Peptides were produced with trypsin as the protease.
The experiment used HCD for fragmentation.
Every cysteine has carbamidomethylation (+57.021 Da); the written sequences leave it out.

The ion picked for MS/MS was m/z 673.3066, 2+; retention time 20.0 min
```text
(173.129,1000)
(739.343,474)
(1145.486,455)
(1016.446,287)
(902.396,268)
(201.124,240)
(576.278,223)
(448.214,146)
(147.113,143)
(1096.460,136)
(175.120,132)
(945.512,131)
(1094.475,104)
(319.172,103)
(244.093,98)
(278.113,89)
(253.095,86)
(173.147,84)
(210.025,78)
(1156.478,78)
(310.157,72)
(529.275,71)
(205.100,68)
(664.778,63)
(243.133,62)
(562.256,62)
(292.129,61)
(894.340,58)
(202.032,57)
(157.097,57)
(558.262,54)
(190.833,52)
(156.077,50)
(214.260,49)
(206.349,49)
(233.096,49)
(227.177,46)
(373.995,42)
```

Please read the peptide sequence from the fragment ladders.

The precursor ion at m/z 673.3066 carries charge 2+, so its neutral mass is 1344.599 Da.

y series, read from the C-terminus, starting from water plus a proton (19.018):
y1 175.120: +156.102 = R
y3 319.172: +144.052 = a gap that could be G + S
y4 448.214: +129.042 = E
y5 576.278: +128.064 = Q
y6 739.343: +163.065 = Y
y7 902.396: +163.053 = Y
y8 1016.446: +114.050 = N
y9 1145.486: +129.040 = E
Final y -> MH+: 200.12 = a gap that could be L/I + S, or T + V

So far the sequence reads [200.12 Da]ENYYQE[144.052 Da]R, with masses in place of the unread parts.

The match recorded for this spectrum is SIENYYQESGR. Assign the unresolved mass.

200.12: SI, 200.116 by calculation
144.052: SG, 144.053 by calculation
Whole peptide: calculated 1344.595 Da, measured 1344.599.

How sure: secure, 99%
Fragment assignments:
| m/z | ion |
|---|---|
| 173.129 | a2 |
| 175.120 | y1 |
| 201.124 | b2 |
| 243.133 | int IE |
| 244.093 | int EN |
| 278.113 | int NY |
| 292.129 | int YQ |
| 319.172 | y3 |
| 448.214 | y4 |
| 558.262 | y5-H2O |
| 576.278 | y5 |
| 664.778 | parent-NH3²⁺ |
| 739.343 | y6 |
| 902.396 | y7 |
| 1016.446 | y8 |
| 1096.460 | b9-H2O |
| 1145.486 | y9 |